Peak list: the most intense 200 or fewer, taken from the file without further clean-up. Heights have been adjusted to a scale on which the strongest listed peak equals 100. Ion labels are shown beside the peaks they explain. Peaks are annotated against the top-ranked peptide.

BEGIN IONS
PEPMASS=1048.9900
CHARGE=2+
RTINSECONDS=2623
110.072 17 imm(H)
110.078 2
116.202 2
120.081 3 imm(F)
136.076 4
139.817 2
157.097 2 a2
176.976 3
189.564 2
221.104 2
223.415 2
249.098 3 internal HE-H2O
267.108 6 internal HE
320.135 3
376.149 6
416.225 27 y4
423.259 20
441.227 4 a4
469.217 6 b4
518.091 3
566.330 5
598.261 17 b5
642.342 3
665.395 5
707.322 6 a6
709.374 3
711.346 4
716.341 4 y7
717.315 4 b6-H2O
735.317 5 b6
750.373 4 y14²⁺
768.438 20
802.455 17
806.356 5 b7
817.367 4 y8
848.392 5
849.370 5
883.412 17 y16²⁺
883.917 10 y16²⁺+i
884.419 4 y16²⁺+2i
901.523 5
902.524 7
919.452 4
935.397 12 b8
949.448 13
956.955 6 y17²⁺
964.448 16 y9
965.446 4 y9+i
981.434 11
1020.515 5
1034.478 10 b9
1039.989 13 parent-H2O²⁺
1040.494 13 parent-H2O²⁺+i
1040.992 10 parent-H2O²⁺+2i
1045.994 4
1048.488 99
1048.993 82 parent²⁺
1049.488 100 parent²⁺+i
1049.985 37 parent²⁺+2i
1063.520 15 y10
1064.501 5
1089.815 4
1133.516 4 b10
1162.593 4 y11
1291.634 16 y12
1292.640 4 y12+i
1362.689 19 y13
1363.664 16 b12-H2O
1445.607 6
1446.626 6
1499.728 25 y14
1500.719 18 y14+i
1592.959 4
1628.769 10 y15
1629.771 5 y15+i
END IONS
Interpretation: SPFHEHAEVVFTANDSGPR
Probability: 99%
Lower-ranked matches: n/a
Calculated monoisotopic mass: 2095.9712 Da; Precursor mass error: -2.7 ppm; Intensity explained: 67%; Bonds covered: 12 of 18; Source protein: Transthyretin (TTR, P02766); Taxon: Homo sapiens; Neutral mass: 2095.965 Da

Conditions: The sample material stems from Homo sapiens. Tandem mass spectra were obtained by HCD.